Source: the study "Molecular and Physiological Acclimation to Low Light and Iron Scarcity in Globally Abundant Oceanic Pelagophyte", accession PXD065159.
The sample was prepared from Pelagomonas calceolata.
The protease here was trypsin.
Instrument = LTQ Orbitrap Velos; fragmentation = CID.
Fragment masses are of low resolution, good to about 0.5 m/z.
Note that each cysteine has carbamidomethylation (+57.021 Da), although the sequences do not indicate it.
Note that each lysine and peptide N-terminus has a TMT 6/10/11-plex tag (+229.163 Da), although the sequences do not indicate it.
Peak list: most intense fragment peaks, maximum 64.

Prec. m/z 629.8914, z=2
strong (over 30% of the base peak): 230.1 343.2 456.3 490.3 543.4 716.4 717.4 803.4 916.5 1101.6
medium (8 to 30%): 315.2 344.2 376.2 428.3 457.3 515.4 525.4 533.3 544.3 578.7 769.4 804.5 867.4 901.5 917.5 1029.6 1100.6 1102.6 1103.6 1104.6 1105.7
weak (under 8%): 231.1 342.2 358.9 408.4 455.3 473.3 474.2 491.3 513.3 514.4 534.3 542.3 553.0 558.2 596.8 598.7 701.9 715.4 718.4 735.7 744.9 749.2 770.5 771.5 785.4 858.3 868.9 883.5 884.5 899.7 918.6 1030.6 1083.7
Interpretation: LLSPENK
Chance of being right: 0.95
Calculated mass: 1257.7698 Da
Precursor mass error: -1.3 ppm
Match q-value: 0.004
Precursor neutral mass: 1257.768 Da
Residues whose order the peaks leave open: P4-E5
Interpreted peaks: 376.2: y1; 490.3: y2; 716.4: y4; 358.9: y4++; 803.4: y5; 916.5: y6; 343.2: b1; 456.3: b2; 543.4: b3; 769.4: b5; 883.5: b6; 473.3: y2-NH3; 785.4: y5-H2O; 525.4: b3-H2O; 315.2: a1; 428.3: a2; 515.4: a3; 457.3: b2 iso1; 491.3: y2 iso1; 544.3: b3 iso1; 717.4: y4 iso1; 770.5: b5 iso1; 804.5: y5 iso1; 917.5: y6 iso1